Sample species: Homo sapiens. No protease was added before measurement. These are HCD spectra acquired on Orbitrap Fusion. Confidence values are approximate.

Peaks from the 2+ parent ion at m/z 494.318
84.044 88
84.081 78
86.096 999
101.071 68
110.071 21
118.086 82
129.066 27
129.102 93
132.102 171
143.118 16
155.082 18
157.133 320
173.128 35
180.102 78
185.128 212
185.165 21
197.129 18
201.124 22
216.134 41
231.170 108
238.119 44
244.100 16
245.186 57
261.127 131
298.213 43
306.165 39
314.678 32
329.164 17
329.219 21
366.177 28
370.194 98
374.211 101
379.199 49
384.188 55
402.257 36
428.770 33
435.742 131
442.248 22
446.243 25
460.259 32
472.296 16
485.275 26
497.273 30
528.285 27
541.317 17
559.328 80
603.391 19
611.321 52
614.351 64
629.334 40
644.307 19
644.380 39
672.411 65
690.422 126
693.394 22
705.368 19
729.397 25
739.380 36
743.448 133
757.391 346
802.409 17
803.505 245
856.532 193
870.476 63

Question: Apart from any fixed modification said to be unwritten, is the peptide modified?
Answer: Modifications to report: none.

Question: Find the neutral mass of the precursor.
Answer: The calculation (m/z − 1.00728) × 2 returns 986.621 Da.

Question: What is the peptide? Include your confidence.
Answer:
1. ALLSKMVLI (prob. 0.99)

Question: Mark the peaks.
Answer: 132.10 is y1+, 245.19 is y2+, 603.39 is y5+, 690.42 is y6+, 803.51 is y7+, 402.26 is y7++, 185.13 is b2+, 298.21 is b3+, 644.38 is b6+, 743.45 is b7+, 856.53 is b8+, 428.77 is b8++, 672.41 is y6-H2O+, 157.13 is a2+, 173.13 is internal-LS-CO, 201.12 is internal-LS, 216.13 is internal-SK, 329.22 is internal-LSK, 446.24 is internal-SKMV, 460.26 is internal-LSKM, 472.30 is internal-KMVL, 84.08 is Imm-K-NH3, 86.10 is Imm-L/I